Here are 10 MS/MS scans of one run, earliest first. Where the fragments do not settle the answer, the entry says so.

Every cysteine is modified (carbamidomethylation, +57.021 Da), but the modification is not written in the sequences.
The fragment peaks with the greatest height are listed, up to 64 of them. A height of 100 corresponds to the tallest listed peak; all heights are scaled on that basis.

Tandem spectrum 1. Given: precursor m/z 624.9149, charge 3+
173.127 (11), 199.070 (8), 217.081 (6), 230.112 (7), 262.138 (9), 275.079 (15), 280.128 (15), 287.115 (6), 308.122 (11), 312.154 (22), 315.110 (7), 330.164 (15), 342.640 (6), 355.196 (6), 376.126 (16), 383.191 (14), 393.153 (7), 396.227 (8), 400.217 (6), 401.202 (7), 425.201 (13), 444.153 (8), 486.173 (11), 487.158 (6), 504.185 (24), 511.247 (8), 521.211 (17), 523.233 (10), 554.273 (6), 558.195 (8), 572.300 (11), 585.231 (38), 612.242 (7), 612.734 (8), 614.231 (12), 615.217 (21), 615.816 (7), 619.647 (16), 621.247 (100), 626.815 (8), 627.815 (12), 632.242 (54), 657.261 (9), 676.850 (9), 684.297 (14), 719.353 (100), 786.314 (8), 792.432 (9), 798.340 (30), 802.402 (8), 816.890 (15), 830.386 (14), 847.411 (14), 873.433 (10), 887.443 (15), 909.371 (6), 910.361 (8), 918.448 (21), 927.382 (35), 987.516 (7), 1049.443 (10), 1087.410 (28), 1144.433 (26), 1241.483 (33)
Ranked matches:
1) CNTQQPGCENVCYDK [very high, 99%]
Chemical formula: C73H113N23O29S3 | Source protein: Gap junction alpha-1 protein (GJA1, P17302)
Peaks accounted for:
173.127 11 unknown
199.070 8 unknown
217.081 6 unknown
230.112 7 internal TQ
262.138 9 y2
275.079 15 b2
280.128 15 unknown
287.115 6 unknown
308.122 11 unknown
312.154 22 unknown
315.110 7 internal PGC
330.164 15 unknown
342.640 6 unknown
355.196 6 unknown
376.126 16 b3
383.191 14 unknown
393.153 7 unknown
396.227 8 unknown
400.217 6 unknown
401.202 7 unknown
425.201 13 y3
444.153 8 internal PGCE
486.173 11 b4-H2O
487.158 6 b4-NH3
504.185 24 b4
511.247 8 unknown
521.211 17 unknown
523.233 10 unknown
554.273 6 unknown
558.195 8 internal PGCEN
572.300 11 unknown
585.231 38 y4
612.242 7 y10-H2O++
612.734 8 y10-NH3++
614.231 12 b5-H2O
615.217 21 b5-NH3
615.816 7 unknown
619.647 16 unknown
621.247 100 y10++
626.815 8 unknown
627.815 12 unknown
632.242 54 b5
657.261 9 internal PGCENV
676.850 9 unknown
684.297 14 y5
719.353 100 unknown
786.314 8 b7
792.432 9 unknown
798.340 30 y6
802.402 8 unknown
816.890 15 unknown
830.386 14 unknown
847.411 14 unknown
873.433 10 unknown
887.443 15 unknown
909.371 6 y7-H2O
910.361 8 y7-NH3
918.448 21 unknown
927.382 35 y7
987.516 7 unknown
1049.443 10 unknown
1087.410 28 y8
1144.433 26 y9
1241.483 33 y10
Apparently also in the isolation window: ESLAQPVSDSSK (2+, m/z 624.31): 217.081 b2, 330.164 b3, 401.202 b4, 523.233 y5, 719.353 y7, 847.411 y8, 918.448 y9

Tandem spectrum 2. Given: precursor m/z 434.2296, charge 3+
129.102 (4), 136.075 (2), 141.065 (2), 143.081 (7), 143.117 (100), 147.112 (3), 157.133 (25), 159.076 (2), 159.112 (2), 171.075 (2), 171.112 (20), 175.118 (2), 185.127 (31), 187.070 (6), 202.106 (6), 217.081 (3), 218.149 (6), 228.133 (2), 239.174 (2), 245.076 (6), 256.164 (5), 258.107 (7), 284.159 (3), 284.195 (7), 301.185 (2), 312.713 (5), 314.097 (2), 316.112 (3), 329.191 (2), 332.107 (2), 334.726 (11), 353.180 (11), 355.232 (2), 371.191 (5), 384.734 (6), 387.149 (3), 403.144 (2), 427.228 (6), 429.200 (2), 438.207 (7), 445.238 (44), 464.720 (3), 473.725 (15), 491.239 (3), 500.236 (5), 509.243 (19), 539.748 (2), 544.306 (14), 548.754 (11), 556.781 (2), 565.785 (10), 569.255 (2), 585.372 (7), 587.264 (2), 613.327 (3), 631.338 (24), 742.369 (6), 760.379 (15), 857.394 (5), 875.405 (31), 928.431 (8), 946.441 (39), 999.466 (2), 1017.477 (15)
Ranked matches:
1) AVIGIGIEEEDR [moderate, 65%]
Peaks accounted for:
129.102 4 unknown
136.075 2 unknown
141.065 2 unknown
143.081 7 unknown
143.117 100 a2
147.112 3 unknown
157.133 25 unknown
159.076 2 unknown
159.112 2 unknown
171.075 2 unknown
171.112 20 b2
175.118 2 y1
185.127 31 unknown
187.070 6 unknown
202.106 6 unknown
217.081 3 unknown
218.149 6 unknown
228.133 2 internal GIG
239.174 2 unknown
245.076 6 unknown
256.164 5 unknown
258.107 7 unknown
284.159 3 unknown
284.195 7 b3
301.185 2 unknown
312.713 5 unknown
314.097 2 unknown
316.112 3 unknown
329.191 2 unknown
332.107 2 unknown
334.726 11 unknown
353.180 11 unknown
355.232 2 unknown
371.191 5 unknown
384.734 6 unknown
387.149 3 unknown
403.144 2 unknown
427.228 6 unknown
429.200 2 unknown
438.207 7 unknown
445.238 44 unknown
464.720 3 unknown
473.725 15 unknown
491.239 3 unknown
500.236 5 y9-H2O++
509.243 19 y9++
539.748 2 unknown
544.306 14 unknown
548.754 11 unknown
556.781 2 y10-H2O++
565.785 10 y10++
569.255 2 unknown
585.372 7 unknown
587.264 2 unknown
613.327 3 unknown
631.338 24 unknown
742.369 6 unknown
760.379 15 unknown
857.394 5 unknown
875.405 31 unknown
928.431 8 unknown
946.441 39 unknown
999.466 2 y9-H2O
1017.477 15 y9

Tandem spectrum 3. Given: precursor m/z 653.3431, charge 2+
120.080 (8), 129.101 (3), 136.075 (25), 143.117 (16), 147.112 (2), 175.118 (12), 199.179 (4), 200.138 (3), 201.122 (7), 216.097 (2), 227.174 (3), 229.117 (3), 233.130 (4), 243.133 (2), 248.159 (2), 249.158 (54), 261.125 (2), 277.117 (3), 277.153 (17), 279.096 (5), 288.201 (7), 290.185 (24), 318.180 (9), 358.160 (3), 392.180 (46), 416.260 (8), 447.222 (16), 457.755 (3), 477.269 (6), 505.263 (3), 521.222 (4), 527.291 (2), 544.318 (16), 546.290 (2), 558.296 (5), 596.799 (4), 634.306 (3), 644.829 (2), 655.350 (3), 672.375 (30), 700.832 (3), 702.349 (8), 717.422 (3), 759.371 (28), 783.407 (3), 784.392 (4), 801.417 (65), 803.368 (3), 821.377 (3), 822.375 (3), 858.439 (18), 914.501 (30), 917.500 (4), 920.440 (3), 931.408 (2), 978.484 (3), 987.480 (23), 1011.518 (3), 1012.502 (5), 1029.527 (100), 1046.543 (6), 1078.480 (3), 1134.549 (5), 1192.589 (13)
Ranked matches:
1) LYDIEQQQIR [very high, 99%]
Chemical formula: C57H92N16O19 | Source protein: Lambda-crystallin homolog (CRYL1, Q9Y2S2)
Peaks accounted for:
120.080 8 unknown
129.101 3 unknown
136.075 25 imm Y
143.117 16 unknown
147.112 2 unknown
175.118 12 y1
199.179 4 unknown
200.138 3 unknown
201.122 7 internal DI-CO
216.097 2 unknown
227.174 3 unknown
229.117 3 internal DI
233.130 4 unknown
243.133 2 internal IE
248.159 2 unknown
249.158 54 a2
261.125 2 unknown
277.117 3 unknown
277.153 17 b2
279.096 5 internal YD
288.201 7 y2
290.185 24 unknown
318.180 9 unknown
358.160 3 internal DIE
392.180 46 b3
416.260 8 y3
447.222 16 unknown
457.755 3 y7++
477.269 6 a4
505.263 3 b4
521.222 4 internal YDIE
527.291 2 y4-NH3
544.318 16 y4
546.290 2 unknown
558.296 5 unknown
596.799 4 y9++
634.306 3 b5
644.829 2 precursor-NH3++
655.350 3 y5-NH3
672.375 30 y5
700.832 3 unknown
702.349 8 unknown
717.422 3 unknown
759.371 28 unknown
783.407 3 y6-H2O
784.392 4 y6-NH3
801.417 65 y6
803.368 3 unknown
821.377 3 unknown
822.375 3 unknown
858.439 18 unknown
914.501 30 y7
917.500 4 unknown
920.440 3 unknown
931.408 2 unknown
978.484 3 unknown
987.480 23 unknown
1011.518 3 y8-H2O
1012.502 5 y8-NH3
1029.527 100 y8
1046.543 6 unknown
1078.480 3 unknown
1134.549 5 unknown
1192.589 13 y9

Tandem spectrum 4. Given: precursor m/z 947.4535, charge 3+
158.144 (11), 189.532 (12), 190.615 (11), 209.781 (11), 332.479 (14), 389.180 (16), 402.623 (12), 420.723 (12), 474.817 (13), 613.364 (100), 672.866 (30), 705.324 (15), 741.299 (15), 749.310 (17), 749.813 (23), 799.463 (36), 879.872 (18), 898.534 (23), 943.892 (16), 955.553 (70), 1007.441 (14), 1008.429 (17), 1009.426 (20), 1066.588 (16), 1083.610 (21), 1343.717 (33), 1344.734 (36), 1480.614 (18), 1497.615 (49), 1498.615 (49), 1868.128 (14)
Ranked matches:
1) (-17.03)-QQAHKEESSPDYNPYQGVSVPLQQK [high, 90%]
Chemical formula: C124H186N34O43 | Source protein: Secretogranin-2 (SCG2, P13521)
Peaks accounted for:
158.144 11 unknown
189.532 12 unknown
190.615 11 unknown
209.781 11 unknown
332.479 14 unknown
389.180 16 internal PYQ
402.623 12 unknown
420.723 12 unknown
474.817 13 unknown
613.364 100 y5
672.866 30 unknown
705.324 15 b6
741.299 15 unknown
749.310 17 b13++
749.813 23 b13++ 13C
799.463 36 y7
879.872 18 unknown
898.534 23 y8
943.892 16 unknown
955.553 70 y9
1007.441 14 unknown
1008.429 17 b9
1009.426 20 b9 13C
1066.588 16 y10-NH3
1083.610 21 y10
1343.717 33 y12
1344.734 36 unknown
1480.614 18 unknown
1497.615 49 b13
1498.615 49 b13 13C
1868.128 14 unknown

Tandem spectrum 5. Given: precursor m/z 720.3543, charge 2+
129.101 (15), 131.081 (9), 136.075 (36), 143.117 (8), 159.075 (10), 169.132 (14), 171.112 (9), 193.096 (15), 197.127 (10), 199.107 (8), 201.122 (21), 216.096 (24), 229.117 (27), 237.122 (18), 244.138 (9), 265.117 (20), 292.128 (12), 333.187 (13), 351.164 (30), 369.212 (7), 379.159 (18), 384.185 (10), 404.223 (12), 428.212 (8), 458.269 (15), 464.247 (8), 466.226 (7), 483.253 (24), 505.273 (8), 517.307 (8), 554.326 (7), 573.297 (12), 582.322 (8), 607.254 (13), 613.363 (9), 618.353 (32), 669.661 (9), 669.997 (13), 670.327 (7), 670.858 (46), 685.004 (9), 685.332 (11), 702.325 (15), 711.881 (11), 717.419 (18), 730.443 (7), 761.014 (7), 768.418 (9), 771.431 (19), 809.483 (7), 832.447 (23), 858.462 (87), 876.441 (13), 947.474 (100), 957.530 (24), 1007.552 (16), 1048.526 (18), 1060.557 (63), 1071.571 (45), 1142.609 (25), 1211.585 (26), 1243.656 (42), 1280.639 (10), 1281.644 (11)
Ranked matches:
1) VEYTAEEIATWK [very high, 99%]
Chemical formula: C66H98N14O22 | Source protein: Tyrosine 3-monooxygenase (TH, P07101)
Peaks accounted for:
129.101 15 y1-H2O
131.081 9 unknown
136.075 36 imm Y
143.117 8 unknown
159.075 10 unknown
169.132 14 unknown
171.112 9 unknown
193.096 15 unknown
197.127 10 unknown
199.107 8 unknown
201.122 21 a2
216.096 24 unknown
229.117 27 b2
237.122 18 unknown
244.138 9 unknown
265.117 20 unknown
292.128 12 unknown
333.187 13 y2
351.164 30 unknown
369.212 7 unknown
379.159 18 unknown
384.185 10 unknown
404.223 12 unknown
428.212 8 unknown
458.269 15 unknown
464.247 8 unknown
466.226 7 unknown
483.253 24 unknown
505.273 8 y4
517.307 8 unknown
554.326 7 unknown
573.297 12 unknown
582.322 8 unknown
607.254 13 unknown
613.363 9 unknown
618.353 32 y5
669.661 9 unknown
669.997 13 unknown
670.327 7 unknown
670.858 46 unknown
685.004 9 unknown
685.332 11 unknown
702.325 15 unknown
711.881 11 unknown
717.419 18 unknown
730.443 7 unknown
761.014 7 unknown
768.418 9 unknown
771.431 19 unknown
809.483 7 unknown
832.447 23 unknown
858.462 87 unknown
876.441 13 y7
947.474 100 y8
957.530 24 unknown
1007.552 16 unknown
1048.526 18 y9
1060.557 63 unknown
1071.571 45 unknown
1142.609 25 unknown
1211.585 26 y10
1243.656 42 unknown
1280.639 10 unknown
1281.644 11 unknown

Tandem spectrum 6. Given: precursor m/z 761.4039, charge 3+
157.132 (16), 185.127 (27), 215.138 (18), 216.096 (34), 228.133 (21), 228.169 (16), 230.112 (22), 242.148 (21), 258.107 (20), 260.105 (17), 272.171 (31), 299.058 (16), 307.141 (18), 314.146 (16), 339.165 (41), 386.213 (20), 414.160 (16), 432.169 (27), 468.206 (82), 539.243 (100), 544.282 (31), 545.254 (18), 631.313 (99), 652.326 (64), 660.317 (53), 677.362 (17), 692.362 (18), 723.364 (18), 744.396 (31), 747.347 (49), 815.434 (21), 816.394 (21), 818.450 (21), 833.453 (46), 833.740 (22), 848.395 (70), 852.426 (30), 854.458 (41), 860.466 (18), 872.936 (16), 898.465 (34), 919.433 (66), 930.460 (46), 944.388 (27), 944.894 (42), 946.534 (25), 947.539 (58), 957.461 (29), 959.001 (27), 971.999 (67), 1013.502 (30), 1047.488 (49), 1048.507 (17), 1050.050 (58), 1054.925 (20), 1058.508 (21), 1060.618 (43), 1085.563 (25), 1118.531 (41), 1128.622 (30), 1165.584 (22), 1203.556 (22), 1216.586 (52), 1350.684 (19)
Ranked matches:
1) NTSEIPLVLVGTQDAISSANPR [very high, 99%]
Chemical formula: C97H164N28O35 | Source protein: Arf-GAP with GTPase, ANK repeat and PH domain-containing protein 1 (AGAP1, Q9UPQ3)
Peaks accounted for:
157.132 16 unknown
185.127 27 unknown
215.138 18 unknown
216.096 34 b2
228.133 21 unknown
228.169 16 unknown
230.112 22 unknown
242.148 21 unknown
258.107 20 unknown
260.105 17 unknown
272.171 31 y2
299.058 16 unknown
307.141 18 unknown
314.146 16 unknown
339.165 41 unknown
386.213 20 y3
414.160 16 b4-H2O
432.169 27 b4
468.206 82 unknown
539.243 100 unknown
544.282 31 y5
545.254 18 b5
631.313 99 y6
652.326 64 unknown
660.317 53 unknown
677.362 17 unknown
692.362 18 unknown
723.364 18 unknown
744.396 31 y7
747.347 49 unknown
815.434 21 y8
816.394 21 unknown
818.450 21 unknown
833.453 46 unknown
833.740 22 unknown
848.395 70 unknown
852.426 30 unknown
854.458 41 b8
860.466 18 y17-H2O++
872.936 16 unknown
898.465 34 unknown
919.433 66 unknown
930.460 46 y9
944.388 27 unknown
944.894 42 unknown
946.534 25 unknown
947.539 58 unknown
957.461 29 unknown
959.001 27 unknown
971.999 67 unknown
1013.502 30 unknown
1047.488 49 unknown
1048.507 17 unknown
1050.050 58 unknown
1054.925 20 unknown
1058.508 21 y10
1060.618 43 unknown
1085.563 25 unknown
1118.531 41 unknown
1128.622 30 unknown
1165.584 22 unknown
1203.556 22 unknown
1216.586 52 y12
1350.684 19 unknown

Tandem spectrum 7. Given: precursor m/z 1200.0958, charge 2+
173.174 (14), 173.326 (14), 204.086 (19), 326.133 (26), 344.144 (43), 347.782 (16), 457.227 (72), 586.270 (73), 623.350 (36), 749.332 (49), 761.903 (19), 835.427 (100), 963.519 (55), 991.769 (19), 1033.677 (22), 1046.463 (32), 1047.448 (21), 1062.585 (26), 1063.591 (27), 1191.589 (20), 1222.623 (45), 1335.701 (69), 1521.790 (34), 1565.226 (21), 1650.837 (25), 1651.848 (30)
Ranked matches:
1) (+42.01)-ATELEYESVLCVKPDVSVYR [very high, 99%]
Chemical formula: C106H167N25O36S | Source protein: Adaptin ear-binding coat-associated protein 1 (NECAP1, Q8NC96)
Peaks accounted for:
173.174 14 unknown
173.326 14 unknown
204.086 19 unknown
326.133 26 b3-H2O
344.144 43 b3
347.782 16 unknown
457.227 72 b4
586.270 73 b5
623.350 36 y5
749.332 49 b6
761.903 19 unknown
835.427 100 y7
963.519 55 y8
991.769 19 unknown
1033.677 22 unknown
1046.463 32 b9-H2O
1047.448 21 unknown
1062.585 26 y9
1063.591 27 y9 13C
1191.589 20 unknown
1222.623 45 y10
1335.701 69 y11
1521.790 34 y13
1565.226 21 unknown
1650.837 25 y14
1651.848 30 y14 13C

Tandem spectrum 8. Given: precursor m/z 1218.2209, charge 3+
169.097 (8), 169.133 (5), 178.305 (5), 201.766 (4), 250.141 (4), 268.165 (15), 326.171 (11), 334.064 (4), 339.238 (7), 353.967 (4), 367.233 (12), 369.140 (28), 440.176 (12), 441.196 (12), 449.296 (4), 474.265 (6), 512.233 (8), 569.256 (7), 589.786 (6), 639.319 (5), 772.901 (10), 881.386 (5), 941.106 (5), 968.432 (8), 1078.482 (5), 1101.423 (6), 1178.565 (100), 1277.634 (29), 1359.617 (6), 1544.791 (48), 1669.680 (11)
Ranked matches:
1) (-17.03)-QEQAPVEDAGPTGANEDDSDVPAVVPLSEYDAVER [low, 60%]
Peaks accounted for:
169.097 8 internal AP
169.133 5 unknown
178.305 5 unknown
201.766 4 unknown
250.141 4 unknown
268.165 15 internal APV
326.171 11 internal PVE
334.064 4 unknown
339.238 7 unknown
353.967 4 unknown
367.233 12 internal VPAV
369.140 28 b3
440.176 12 b4
441.196 12 y7++
449.296 4 unknown
474.265 6 y4
512.233 8 internal PVEDA
569.256 7 internal PVEDAG
589.786 6 y10++
639.319 5 y11++
772.901 10 y14++
881.386 5 unknown
941.106 5 unknown
968.432 8 y8
1078.482 5 unknown
1101.423 6 unknown
1178.565 100 y10
1277.634 29 y11
1359.617 6 unknown
1544.791 48 y14
1669.680 11 unknown

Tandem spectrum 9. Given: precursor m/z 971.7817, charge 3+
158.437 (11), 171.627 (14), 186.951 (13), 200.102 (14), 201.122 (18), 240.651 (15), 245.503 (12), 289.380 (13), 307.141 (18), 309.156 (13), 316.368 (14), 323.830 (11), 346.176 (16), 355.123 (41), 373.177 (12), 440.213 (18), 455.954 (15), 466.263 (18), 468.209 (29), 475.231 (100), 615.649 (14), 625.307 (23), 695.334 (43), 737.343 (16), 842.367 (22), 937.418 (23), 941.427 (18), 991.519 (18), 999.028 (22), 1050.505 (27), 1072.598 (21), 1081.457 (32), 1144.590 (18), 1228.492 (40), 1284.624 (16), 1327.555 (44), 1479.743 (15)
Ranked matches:
1) (-17.03)-QQDLNIM(+15.99)VLASSSTVVM(+15.99)QDESFPACK [high, 90%]
Chemical formula: C122H197N31O45S3 | Source protein: Microtubule-associated protein 1B (MAP1B, P46821)
Peaks accounted for:
158.437 11 unknown
171.627 14 unknown
186.951 13 unknown
200.102 14 unknown
201.122 18 internal TV
240.651 15 unknown
245.503 12 unknown
289.380 13 unknown
307.141 18 y2
309.156 13 unknown
316.368 14 unknown
323.830 11 unknown
346.176 16 internal VVM(+15.99)
355.123 41 b3
373.177 12 unknown
440.213 18 a4
455.954 15 unknown
466.263 18 unknown
468.209 29 b4
475.231 100 y4
615.649 14 unknown
625.307 23 unknown
695.334 43 b6
737.343 16 unknown
842.367 22 b7
937.418 23 unknown
941.427 18 b8
991.519 18 unknown
999.028 22 unknown
1050.505 27 unknown
1072.598 21 unknown
1081.457 32 y9
1144.590 18 unknown
1228.492 40 y10
1284.624 16 unknown
1327.555 44 y11
1479.743 15 unknown

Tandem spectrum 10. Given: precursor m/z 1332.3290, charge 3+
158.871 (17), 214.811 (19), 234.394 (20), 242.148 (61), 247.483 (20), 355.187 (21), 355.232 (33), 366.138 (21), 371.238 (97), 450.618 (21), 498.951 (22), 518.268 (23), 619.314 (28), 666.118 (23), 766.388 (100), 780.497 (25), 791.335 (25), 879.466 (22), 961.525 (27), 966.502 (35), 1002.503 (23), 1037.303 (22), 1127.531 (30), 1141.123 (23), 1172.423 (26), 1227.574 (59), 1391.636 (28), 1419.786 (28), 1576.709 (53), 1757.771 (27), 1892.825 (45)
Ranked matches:
1) IQLVTSTPHELSISISNVALADEGEYTCSIFTM(+15.99)PVR [high, 90%]
Chemical formula: C174H280N44O59S2 | Source protein: Cell adhesion molecule 3 (CADM3, Q8N126)
Peaks accounted for:
158.871 17 unknown
214.811 19 unknown
234.394 20 unknown
242.148 61 b2
247.483 20 unknown
355.187 21 unknown
355.232 33 b3
366.138 21 unknown
371.238 97 y3
450.618 21 unknown
498.951 22 unknown
518.268 23 y4
619.314 28 y5
666.118 23 unknown
766.388 100 y6
780.497 25 unknown
791.335 25 unknown
879.466 22 y7
961.525 27 unknown
966.502 35 y8
1002.503 23 unknown
1037.303 22 unknown
1127.531 30 unknown
1141.123 23 unknown
1172.423 26 unknown
1227.574 59 y10
1391.636 28 unknown
1419.786 28 b13
1576.709 53 y13
1757.771 27 unknown
1892.825 45 unknown

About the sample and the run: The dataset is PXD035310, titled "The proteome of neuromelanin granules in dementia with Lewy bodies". The sample derives from Homo sapiens. Digestion: trypsin. Acquisition details: instrument Orbitrap Fusion Lumos, fragmentation HCD.